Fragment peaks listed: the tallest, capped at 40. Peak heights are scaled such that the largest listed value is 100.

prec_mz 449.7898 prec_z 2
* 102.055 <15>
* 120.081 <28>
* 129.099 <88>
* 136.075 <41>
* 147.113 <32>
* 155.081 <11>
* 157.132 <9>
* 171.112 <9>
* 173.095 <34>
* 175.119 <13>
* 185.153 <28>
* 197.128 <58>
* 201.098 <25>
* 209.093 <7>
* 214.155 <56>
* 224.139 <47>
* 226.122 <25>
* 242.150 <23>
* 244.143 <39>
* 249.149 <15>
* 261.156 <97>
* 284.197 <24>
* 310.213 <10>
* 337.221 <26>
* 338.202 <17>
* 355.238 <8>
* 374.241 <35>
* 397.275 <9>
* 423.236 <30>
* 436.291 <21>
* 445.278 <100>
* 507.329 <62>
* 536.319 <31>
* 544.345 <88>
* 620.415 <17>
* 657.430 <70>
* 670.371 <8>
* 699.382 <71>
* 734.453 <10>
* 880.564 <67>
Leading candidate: QLIVAINK (high)
Mods: none
Formula: C41H75N11O11
Theoretical neutral mass: 897.5648 Da
Share of listed intensity explained: 52%
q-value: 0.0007
Order not fixed by the main ion series: Q1-L2
Matched peaks:
* 102.055 <15> unknown
* 120.081 <28> unknown
* 129.099 <88> unknown
* 136.075 <41> unknown
* 147.113 <32> y1
* 155.081 <11> unknown
* 157.132 <9> unknown
* 171.112 <9> int VA
* 173.095 <34> unknown
* 175.119 <13> unknown
* 185.153 <28> unknown
* 197.128 <58> unknown
* 201.098 <25> unknown
* 209.093 <7> unknown
* 214.155 <56> a2
* 224.139 <47> b2-H2O
* 226.122 <25> unknown
* 242.150 <23> b2
* 244.143 <39> unknown
* 249.149 <15> unknown
* 261.156 <97> y2
* 284.197 <24> int IVA
* 310.213 <10> unknown
* 337.221 <26> b3-H2O
* 338.202 <17> unknown
* 355.238 <8> b3
* 374.241 <35> y3
* 397.275 <9> unknown
* 423.236 <30> unknown
* 436.291 <21> b4-H2O
* 445.278 <100> y4
* 507.329 <62> b5-H2O
* 536.319 <31> unknown
* 544.345 <88> y5
* 620.415 <17> b6-H2O
* 657.430 <70> y6
* 670.371 <8> unknown
* 699.382 <71> unknown
* 734.453 <10> b7-H2O
* 880.564 <67> unknown

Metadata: Digestion was done with trypsin.